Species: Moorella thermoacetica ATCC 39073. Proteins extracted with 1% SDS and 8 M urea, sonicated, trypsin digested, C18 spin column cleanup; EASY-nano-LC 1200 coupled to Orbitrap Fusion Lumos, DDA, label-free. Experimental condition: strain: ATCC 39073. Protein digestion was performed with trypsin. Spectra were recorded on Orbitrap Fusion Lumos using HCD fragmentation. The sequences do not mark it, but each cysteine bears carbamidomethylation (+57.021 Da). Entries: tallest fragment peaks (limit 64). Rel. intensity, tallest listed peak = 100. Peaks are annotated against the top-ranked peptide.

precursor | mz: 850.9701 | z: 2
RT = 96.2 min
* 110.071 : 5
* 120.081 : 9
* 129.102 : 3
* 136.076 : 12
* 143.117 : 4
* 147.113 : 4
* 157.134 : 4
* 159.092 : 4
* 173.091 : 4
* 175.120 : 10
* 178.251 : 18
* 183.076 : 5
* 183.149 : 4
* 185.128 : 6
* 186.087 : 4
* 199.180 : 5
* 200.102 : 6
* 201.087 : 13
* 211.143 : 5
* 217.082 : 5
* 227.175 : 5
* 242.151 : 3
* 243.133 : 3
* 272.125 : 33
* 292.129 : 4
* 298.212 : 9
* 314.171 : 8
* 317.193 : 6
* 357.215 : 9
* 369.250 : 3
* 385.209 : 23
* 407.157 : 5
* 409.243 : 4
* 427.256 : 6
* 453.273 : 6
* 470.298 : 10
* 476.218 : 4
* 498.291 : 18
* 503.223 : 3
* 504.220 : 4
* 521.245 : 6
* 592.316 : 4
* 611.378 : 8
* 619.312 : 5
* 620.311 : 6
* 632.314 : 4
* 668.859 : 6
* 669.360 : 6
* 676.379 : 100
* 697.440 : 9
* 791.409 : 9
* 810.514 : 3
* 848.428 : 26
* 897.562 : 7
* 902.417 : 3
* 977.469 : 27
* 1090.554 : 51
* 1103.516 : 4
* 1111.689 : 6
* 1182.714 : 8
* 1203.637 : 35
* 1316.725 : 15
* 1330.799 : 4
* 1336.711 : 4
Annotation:
175.120  y(1) +R
317.193  y(3) +AA
676.379  y(6) +PYV
791.409  y(7) +D
848.428  y(8) +G
977.469  y(9) +E
1090.554  y(10) +L
1203.637  y(11) +I
1316.725  y(12) +L
201.087  b(2) +AE
272.125  b(3) +A
385.209  b(4) +L
498.291  b(5) +L
611.378  b(6) +I
183.076  b(2)-H2O
173.091  a(2)
357.215  a(4)
470.298  a(5)
157.134  int. AL-CO
185.128  int. AL
199.180  int. LL-CO
227.175  int. LL
242.151  int. VAA
243.133  int. LE
298.212  int. ALL
314.171  int. EAL
427.256  int. EALL
136.076  immonium Y
Call: AEALLILEGDPYVAAR (prob. 0.90)
Precursor mass error: +6.6 ppm | Matched intensity: 71% | Cleavages seen: 11 of 15 | Stretches of unproven order: A1-E2, P11-V13